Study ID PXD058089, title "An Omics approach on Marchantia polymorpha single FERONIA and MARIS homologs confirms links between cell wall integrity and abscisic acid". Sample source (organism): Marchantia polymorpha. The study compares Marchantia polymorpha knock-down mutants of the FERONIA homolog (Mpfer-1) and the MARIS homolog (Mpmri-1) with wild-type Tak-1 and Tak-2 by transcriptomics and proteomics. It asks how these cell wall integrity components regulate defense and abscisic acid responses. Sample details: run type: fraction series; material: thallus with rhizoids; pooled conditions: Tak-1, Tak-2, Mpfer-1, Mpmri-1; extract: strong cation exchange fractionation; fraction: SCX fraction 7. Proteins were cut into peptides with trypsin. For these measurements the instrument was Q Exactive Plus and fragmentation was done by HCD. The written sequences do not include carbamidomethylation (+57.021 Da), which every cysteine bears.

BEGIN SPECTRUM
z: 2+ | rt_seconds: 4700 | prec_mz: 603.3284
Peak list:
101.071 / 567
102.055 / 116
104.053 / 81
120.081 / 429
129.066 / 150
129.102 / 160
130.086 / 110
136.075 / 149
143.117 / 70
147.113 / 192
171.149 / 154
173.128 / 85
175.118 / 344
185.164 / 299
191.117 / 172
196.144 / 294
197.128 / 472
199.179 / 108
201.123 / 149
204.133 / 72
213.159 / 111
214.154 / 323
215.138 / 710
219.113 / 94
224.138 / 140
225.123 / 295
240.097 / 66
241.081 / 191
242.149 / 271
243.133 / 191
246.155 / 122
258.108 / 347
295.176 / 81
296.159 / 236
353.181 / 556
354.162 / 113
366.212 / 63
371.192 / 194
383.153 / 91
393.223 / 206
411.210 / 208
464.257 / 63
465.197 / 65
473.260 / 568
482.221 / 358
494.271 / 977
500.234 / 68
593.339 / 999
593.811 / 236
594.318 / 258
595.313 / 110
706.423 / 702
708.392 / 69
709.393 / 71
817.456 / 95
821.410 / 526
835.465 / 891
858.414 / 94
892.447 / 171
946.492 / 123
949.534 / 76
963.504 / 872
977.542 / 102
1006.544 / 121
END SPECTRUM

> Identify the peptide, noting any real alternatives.
ELQELVTFAR
Assignment confidence: 99%

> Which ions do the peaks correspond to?
- 593.339: y(5)
- 494.271: y(4)
- 835.465: y(7)
- 215.138: a(2)
- 706.423: y(6)
- 473.260: y(8)-H2O++
- 101.071: imm Q
- 353.181: b(3)-H2O
- 120.081: imm F
- 482.221: b(4)-H2O
- 258.108: int. QE
- 175.118: y(1)
- 214.154: int. LQ-CO
- 185.164: int. LV-CO
- 225.123: b(2)-H2O
- 242.149: int. LQ
- 594.318: p-H2O++
- 393.223: y(3)
- 371.192: b(3)
- 243.133: b(2)
- 191.117: int. FA-CO
- 201.123: int. VT
- 946.492: y(8)-NH3
- 246.155: y(2)
- 102.055: a(1)
- 354.162: b(3)-NH3
- 213.159: int. LV
- 595.313: b(5)-H2O
- 817.456: y(7)-H2O
- 219.113: int. FA
- 173.128: int. VT-CO
- 500.234: b(4)
- 240.097: int. QE-H2O